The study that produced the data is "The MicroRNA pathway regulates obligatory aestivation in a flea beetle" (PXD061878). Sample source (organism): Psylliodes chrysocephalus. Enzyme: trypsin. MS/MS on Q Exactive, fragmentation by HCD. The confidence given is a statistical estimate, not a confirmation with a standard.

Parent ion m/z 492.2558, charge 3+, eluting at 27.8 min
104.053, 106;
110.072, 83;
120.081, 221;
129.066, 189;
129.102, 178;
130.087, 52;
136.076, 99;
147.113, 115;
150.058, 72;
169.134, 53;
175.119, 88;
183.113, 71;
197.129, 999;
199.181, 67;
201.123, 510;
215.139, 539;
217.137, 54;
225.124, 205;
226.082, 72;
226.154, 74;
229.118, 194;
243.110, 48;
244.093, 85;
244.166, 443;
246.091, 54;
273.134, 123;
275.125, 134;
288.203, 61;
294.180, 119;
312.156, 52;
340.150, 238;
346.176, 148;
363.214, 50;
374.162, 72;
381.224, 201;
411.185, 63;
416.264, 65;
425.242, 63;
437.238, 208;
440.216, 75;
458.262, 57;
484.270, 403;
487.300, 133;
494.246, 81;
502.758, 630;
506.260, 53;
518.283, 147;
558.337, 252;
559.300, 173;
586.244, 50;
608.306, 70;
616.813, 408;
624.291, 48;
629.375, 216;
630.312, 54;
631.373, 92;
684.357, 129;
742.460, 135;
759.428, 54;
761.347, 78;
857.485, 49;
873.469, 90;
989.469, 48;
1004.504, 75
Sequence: EIDIMNQLHHPK
Match probability: 99%
PTMs: none | Molecular formula: C64H103N19O19S | Monoisotopic mass: 1473.7398 Da | Error: +3.9 ppm | Explained intensity: 53% | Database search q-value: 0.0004 | Organism: Psylliodes chrysocephalus | Order not shown by the fragments: E1-I2
Ions assigned: 502.758 is y8 2+, 215.139 is a2, 201.123 is internal ID-CO, 244.166 is y2, 616.813 is y10 2+, 340.150 is b3-H2O, 437.238 is y7 2+, 225.124 is b2-H2O, 381.224 is y3, 229.118 is internal ID, 129.102 is y1-H2O, 559.300 is y9 2+, 518.283 is y4, 275.125 is internal HH, 147.113 is y1, 104.053 is immonium M, 631.373 is y5, 873.469 is y7, 110.072 is immonium H, 494.246 is y8-NH3 2+, 1004.504 is y8, 226.154 is y2-H2O, 608.306 is y10-NH3 2+, 246.091 is internal MN, 759.428 is y6, 130.087 is y1-NH3, 363.214 is y3-H2O, 243.110 is internal NQ